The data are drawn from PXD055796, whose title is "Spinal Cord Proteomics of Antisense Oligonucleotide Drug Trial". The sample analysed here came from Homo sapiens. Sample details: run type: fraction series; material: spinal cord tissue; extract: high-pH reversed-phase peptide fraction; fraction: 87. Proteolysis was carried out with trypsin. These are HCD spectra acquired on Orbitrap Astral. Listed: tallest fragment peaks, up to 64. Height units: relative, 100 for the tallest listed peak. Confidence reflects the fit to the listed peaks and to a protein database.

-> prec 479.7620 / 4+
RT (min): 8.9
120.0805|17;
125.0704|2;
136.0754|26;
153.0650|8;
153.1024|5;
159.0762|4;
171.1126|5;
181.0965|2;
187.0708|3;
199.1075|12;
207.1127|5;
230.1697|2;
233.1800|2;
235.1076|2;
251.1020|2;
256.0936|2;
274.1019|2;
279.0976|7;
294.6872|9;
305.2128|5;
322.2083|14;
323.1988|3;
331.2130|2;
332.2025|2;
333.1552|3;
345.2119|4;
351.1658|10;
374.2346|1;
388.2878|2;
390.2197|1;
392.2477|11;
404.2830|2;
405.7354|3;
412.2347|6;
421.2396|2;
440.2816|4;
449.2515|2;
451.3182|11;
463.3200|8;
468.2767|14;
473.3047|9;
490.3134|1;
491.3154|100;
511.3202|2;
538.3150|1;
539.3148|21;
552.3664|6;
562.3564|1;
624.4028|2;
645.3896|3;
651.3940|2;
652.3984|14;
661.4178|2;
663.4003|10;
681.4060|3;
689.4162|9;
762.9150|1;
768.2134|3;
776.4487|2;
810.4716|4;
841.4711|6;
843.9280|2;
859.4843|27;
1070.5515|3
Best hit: (tmtpro)-YALYDASFETK(tmtpro) (very high)
Elemental formula: C77[13C]14H136N14[15N]4O26; Theoretical neutral mass: 1915.0224 Da; Error: -1.8 ppm; Share of listed intensity explained: 33%; Bond coverage: 6 of 10; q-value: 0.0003; Protein's organism: Homo sapiens; Neutral mass: 1915.019 Da
Fragment ions: 136.08: immonium Y; 539.31: b(2); 120.08: immonium F; 652.40: b(3); 468.28: b(1); 451.32: y(1); 663.40: y(3)-H2O; 552.37: y(2); 305.21: whole tag; 440.28: a(1); 810.47: y(4)-H2O; 681.41: y(3); 405.74: y(4)-H2O++; 1070.55: b(7)-H2O; 274.10: internal DAS; 256.09: internal DAS-H2O; 449.25: y(5)-H2O++; 511.32: a(2); 332.20: y(3)-H2O++; 624.40: a(3)